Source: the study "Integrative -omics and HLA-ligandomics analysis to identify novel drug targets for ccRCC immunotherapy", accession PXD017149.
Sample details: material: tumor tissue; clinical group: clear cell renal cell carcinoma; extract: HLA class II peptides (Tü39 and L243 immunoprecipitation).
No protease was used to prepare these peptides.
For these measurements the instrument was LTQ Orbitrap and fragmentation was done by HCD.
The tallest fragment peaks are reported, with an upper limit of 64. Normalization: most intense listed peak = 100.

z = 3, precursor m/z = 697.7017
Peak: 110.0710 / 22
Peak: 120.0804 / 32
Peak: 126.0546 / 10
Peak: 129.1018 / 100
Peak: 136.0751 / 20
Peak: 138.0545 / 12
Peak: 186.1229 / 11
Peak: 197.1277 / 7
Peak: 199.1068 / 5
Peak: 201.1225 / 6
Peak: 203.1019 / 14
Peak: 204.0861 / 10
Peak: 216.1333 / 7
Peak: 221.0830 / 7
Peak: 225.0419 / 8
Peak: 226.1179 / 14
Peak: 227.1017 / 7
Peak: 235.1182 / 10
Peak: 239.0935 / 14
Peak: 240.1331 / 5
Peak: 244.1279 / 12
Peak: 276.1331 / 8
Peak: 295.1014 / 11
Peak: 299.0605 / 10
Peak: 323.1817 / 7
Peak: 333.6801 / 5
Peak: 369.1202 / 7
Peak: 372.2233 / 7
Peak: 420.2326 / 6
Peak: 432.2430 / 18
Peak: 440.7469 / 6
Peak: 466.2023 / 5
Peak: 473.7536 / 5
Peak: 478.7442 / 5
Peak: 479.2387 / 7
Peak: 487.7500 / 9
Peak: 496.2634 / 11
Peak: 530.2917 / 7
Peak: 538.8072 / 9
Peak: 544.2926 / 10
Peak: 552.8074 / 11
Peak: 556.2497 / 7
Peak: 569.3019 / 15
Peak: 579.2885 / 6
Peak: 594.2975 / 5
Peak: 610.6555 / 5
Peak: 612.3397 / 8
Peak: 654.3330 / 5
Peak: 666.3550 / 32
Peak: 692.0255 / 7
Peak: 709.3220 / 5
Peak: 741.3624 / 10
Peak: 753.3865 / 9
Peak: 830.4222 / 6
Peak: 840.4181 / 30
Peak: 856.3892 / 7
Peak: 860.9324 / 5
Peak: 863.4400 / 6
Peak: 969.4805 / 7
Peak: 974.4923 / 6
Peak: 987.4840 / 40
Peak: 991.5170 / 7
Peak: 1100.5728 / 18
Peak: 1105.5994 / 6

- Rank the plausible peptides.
  KDKSKEFQLFSSPHGKDL
How sure: 0.99

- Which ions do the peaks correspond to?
  432.2430 = y4, 569.3019 = y5, 666.3550 = y6, 333.6801 = y6++, 753.3865 = y7, 840.4181 = y8, 987.4840 = y9, 1100.5728 = y10, 244.1279 = b2, 372.2233 = b3, 991.5170 = b8, 496.2634 = b8++, 552.8074 = b9++, 830.4222 = b14++, 969.4805 = y9-H2O, 226.1179 = b2-H2O, 227.1017 = b2-NH3, 974.4923 = b8-NH3, 487.7500 = b8-NH3++, 544.2926 = b9-NH3++, 216.1333 = a2, 692.0255 = prec-NH3+++, 186.1229 = int. GK, 235.1182 = int. PH, 276.1331 = int. FQ, 323.1817 = int. HGK, 420.2326 = int. PHGK, 110.0710 = immonium H, 120.0804 = immonium F